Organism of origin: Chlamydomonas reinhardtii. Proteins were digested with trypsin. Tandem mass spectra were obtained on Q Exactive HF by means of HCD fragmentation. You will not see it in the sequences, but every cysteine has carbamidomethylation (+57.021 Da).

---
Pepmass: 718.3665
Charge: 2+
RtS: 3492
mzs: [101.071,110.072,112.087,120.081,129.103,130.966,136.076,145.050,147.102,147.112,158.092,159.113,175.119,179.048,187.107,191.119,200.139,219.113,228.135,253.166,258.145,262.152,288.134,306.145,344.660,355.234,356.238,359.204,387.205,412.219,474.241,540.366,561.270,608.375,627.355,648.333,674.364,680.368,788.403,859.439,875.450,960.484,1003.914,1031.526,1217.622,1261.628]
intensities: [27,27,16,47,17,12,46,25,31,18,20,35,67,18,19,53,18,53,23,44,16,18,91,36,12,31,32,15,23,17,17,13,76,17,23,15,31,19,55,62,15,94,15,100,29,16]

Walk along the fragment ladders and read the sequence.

The neutral mass of the precursor (m/z 718.3665, 2+) is 1434.718 Da.

Here is the y series, read from the C-terminus and starting from water plus a proton (19.018):
y1 175.119: +156.101 = R
y(n) 474.241: +299.122 = a gap, left open
y(n) 561.270: +87.029 = S
y(n) 674.364: +113.094 = L/I
y(n) 788.403: +114.039 = N
y(n) 859.439: +71.036 = A
y(n) 960.484: +101.045 = T
y(n) 1031.526: +71.042 = A
y(n) 1217.622: +186.096 = possibly W, or S + V
End of the y ladder to MH+: 218.10 = possibly A + F

b-ion series, N-terminus onward, starting at 1.007 (a proton):
b2 219.113: +218.106 = possibly A + F
b3 306.145: +87.032 = S
b(n) 648.333: +342.188 = possibly R + W
b(n) 875.450: +227.117 = possibly L/I + N, or Q + V

From b 306.145, y 1031.526 and the neutral mass: 99.06 = V

Combined: <gap 218.106>SVATANLS<gap 299.122>R. These steps give only the mass of each gap. Mass does not tell L from I, so L stands for either.

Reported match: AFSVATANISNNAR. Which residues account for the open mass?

The gap of 218.106 is AF, calculated 218.106.
The gap of 299.122 is NNA, calculated 299.123.
Peptide mass: 1434.722 Da (calculated).

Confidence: confident, 99%
Assignments:
  112.087 immonium R-NH3
  120.081 immonium F
  158.092 y1-NH3
  159.113 SV-CO internal
  175.119 y1
  187.107 SV internal
  191.119 a2
  200.139 NI-CO internal
  219.113 b2
  228.135 NI internal
  258.145 SVA internal
  288.134 b3-H2O
  306.145 b3
  387.205 b4-H2O
  474.241 y4
  561.270 y5
  648.333 b7
  674.364 y6
  788.403 y7
  859.439 y8
  875.450 b9
  960.484 y9
  1031.526 y10
  1217.622 y12
  1261.628 b13